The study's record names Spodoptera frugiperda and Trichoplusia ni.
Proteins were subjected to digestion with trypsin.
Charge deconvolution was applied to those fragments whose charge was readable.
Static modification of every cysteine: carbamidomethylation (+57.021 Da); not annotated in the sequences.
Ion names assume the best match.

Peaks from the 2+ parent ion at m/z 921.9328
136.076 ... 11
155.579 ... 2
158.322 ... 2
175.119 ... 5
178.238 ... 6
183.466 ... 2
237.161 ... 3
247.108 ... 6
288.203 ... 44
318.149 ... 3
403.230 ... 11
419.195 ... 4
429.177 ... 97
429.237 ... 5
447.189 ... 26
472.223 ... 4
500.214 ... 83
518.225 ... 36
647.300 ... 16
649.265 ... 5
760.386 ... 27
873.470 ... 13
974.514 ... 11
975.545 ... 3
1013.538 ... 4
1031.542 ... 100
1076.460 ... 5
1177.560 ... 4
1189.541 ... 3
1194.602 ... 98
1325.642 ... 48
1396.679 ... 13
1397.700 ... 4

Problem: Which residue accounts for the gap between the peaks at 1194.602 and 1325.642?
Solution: A gap of 131.040 fits methionine (M), residue mass 131.040.

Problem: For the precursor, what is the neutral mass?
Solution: The calculation (m/z − 1.00728) × 2 returns 1841.851 Da.

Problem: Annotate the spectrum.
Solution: 175.119 = y1; 288.203 = y2; 403.230 = y3; 647.300 = y5; 760.386 = y6; 873.470 = y7; 974.514 = y8; 1031.542 = y9; 1194.602 = y10; 1325.642 = y11; 1396.679 = y12; 447.189 = b4; 518.225 = b5; 649.265 = b6; 429.177 = b4-H2O; 500.214 = b5-H2O; 318.149 = a3; 419.195 = a4; 136.076 = imm. Y

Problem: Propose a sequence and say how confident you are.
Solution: [-17.0265]-QAYTAMYGTLLEDDLR 0.99

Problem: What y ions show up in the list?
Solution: y1, y2, y3, y5, y6, y7, y8, y9, y10, y11 and y12.

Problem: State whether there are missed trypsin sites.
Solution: It has none.